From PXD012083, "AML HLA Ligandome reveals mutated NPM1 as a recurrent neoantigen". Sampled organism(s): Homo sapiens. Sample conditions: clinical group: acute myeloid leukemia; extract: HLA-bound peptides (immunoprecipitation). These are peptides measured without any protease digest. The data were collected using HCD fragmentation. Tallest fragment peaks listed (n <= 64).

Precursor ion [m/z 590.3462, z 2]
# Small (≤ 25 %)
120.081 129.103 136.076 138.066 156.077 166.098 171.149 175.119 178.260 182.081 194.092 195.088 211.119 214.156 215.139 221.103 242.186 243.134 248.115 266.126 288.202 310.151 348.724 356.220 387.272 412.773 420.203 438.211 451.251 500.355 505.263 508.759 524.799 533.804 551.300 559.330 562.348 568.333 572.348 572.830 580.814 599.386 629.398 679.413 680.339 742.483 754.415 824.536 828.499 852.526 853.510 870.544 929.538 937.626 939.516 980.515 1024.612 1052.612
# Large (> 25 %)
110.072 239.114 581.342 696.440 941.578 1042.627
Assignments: 581.342 = precursor-H2O^2 | 941.578 = y8 | 110.072 = Imm-H | 1042.627 = y9 | 239.114 = b2 | 870.544 = y7 | 524.799 = b9^2 | 742.483 = y6 | 629.398 = y5 | 211.119 = a2 | 500.355 = y4 | 438.211 = b4 | 1024.612 = y9-H2O | 310.151 = b3 | 221.103 = b2-H2O | 680.339 = b6 | 551.300 = b5 | 853.510 = y7-NH3 | 387.272 = y3 | 288.202 = y2 | 420.203 = b4-H2O | 852.526 = y7-H2O
Likeliest peptide: HTAQIEIVRL
P(correct): 99%
PTMs: none; Elemental formula: C52H90N16O15; Bonds covered: 9 of 9; Neutral mass: 1178.678 Da; Order not fixed by the main ion series: none
Likely also present: ELIKPPTILR [z=2] - 175.119 = y1 | 243.134 = b2 | 356.220 = b3 | 599.386 = y5 | 696.440 = y6 | 824.536 = y7 | 937.626 = y8